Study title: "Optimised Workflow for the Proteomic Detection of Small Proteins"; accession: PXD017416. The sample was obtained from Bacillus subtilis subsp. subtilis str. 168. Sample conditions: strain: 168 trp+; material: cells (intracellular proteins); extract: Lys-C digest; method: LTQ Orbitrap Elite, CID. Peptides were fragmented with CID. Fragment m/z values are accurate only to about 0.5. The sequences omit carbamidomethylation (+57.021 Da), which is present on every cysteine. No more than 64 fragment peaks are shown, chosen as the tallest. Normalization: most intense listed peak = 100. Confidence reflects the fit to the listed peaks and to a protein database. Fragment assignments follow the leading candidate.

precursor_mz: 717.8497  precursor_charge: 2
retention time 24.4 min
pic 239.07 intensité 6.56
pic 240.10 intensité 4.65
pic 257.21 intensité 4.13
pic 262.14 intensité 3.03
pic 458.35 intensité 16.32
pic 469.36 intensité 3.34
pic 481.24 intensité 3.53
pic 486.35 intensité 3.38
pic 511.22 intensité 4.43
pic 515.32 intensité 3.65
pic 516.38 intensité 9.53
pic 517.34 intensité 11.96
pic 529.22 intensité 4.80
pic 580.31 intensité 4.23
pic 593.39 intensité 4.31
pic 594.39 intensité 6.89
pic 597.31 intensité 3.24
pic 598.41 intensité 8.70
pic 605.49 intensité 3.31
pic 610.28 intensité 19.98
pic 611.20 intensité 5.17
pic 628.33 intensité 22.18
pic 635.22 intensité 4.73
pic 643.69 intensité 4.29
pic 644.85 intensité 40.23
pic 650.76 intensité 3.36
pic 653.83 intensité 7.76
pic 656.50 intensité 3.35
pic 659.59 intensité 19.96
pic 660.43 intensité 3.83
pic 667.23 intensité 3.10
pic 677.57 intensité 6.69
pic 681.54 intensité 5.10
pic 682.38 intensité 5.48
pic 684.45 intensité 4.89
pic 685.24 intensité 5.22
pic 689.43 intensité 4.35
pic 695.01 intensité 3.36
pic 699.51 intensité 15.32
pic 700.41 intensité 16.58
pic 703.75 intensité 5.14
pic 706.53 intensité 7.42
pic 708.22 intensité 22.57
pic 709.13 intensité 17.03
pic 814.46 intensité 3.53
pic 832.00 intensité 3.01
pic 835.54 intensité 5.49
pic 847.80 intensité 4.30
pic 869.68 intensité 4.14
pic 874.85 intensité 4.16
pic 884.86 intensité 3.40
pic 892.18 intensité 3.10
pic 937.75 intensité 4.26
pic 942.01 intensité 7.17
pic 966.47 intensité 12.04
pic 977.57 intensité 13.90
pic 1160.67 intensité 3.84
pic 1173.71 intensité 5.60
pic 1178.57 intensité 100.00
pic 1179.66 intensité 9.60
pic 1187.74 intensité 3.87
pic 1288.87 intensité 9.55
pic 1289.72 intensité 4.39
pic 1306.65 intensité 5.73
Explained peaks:
262.14	y2 +DK
458.35	y4 +PV
605.49	y5 +F
706.53	y6 +T
835.54	y7 +E
966.47	y8 +M
1178.57	y10 +PD
1306.65	y11 +Q
257.21	b2 +KQ
469.36	b4 +PD
977.57	b8
1173.71	b10 +PV
1288.87	b11 +D
689.43	y6-NH3
1160.67	y10-H2O
644.85	b11 2+ or y11-H2O 2+
1179.66	y10 13C
Match: KQPDMETFPVDK
Est. probability: 0.99
PTMs: none | Chemical formula: C63H99N15O21S | Calculated monoisotopic mass: 1433.6861 Da | Bond coverage: 9 of 11 | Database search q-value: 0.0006 | Precursor neutral mass: 1433.685 Da | Specificity: one end was not made by the enzyme | Residues the ladder does not order: P3-D4, P9-V10